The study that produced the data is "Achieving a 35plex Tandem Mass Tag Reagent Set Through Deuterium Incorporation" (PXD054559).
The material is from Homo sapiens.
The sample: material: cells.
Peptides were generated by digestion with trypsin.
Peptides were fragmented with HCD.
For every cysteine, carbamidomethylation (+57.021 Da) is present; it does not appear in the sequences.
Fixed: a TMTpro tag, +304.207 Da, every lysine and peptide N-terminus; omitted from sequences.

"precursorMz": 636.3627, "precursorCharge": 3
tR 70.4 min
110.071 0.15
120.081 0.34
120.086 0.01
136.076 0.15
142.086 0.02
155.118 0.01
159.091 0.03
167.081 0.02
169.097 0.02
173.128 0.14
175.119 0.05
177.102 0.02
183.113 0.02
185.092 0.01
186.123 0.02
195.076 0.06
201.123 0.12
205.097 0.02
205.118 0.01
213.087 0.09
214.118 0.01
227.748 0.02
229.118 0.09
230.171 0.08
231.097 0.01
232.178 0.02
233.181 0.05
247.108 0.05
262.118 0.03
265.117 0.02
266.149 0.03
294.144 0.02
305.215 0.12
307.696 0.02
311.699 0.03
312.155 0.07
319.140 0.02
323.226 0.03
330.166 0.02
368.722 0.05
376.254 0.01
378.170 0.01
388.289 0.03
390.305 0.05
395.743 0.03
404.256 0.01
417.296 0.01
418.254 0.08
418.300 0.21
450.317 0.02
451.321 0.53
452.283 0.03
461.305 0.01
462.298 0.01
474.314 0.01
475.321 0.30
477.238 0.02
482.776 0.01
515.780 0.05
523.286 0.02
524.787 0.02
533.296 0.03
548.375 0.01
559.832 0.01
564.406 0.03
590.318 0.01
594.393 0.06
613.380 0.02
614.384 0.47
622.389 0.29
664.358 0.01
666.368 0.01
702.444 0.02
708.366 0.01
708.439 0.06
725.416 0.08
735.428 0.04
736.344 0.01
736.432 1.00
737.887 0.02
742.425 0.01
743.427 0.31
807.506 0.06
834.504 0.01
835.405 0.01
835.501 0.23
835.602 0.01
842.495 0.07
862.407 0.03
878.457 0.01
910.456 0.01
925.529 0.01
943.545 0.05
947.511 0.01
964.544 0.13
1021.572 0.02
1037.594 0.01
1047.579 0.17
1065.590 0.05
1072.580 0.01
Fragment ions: 120.081: Imm-F, 136.076: Imm-Y, 173.128: int(TV-CO), 177.102: int(GF-CO), 183.113: int(TV-H2O), 186.123: int(NV-CO), 201.123: int(TV), 205.097: int(GF), 213.087: int(ET-H2O), 214.118: int(NV), 229.118: int(VE), 231.097: int(ET), 262.118: int(FN), 305.215: cleaved tag, 307.696: y2^2, 312.155: int(VET-H2O), 319.140: int(GFN), 330.166: int(VET), 390.305: a1, 418.300: b1, 451.321: y1, 475.321: b2, 594.393: a3, 614.384: y2, 622.389: b3, 708.439: a4, 725.416: y3-H2O, 736.432: b4, 743.427: y3, 807.506: a5, 835.501: b5, 842.495: y4, 925.529: y5-H2O, 943.545: y5, 947.511: b6-NH3, 964.544: b6, 1037.594: a7, 1047.579: b7-H2O, 1065.590: b7, 1072.580: y6
Peptide: IGFNVETVEYK
Probability correct: 0.99
Mods: only the fixed ones
Calculated mass: 1906.0697 Da
Error: -1.8 ppm
Intensity explained: 78%
Cleavages seen: 10 of 10
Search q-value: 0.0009
Termini: one end was not made by the enzyme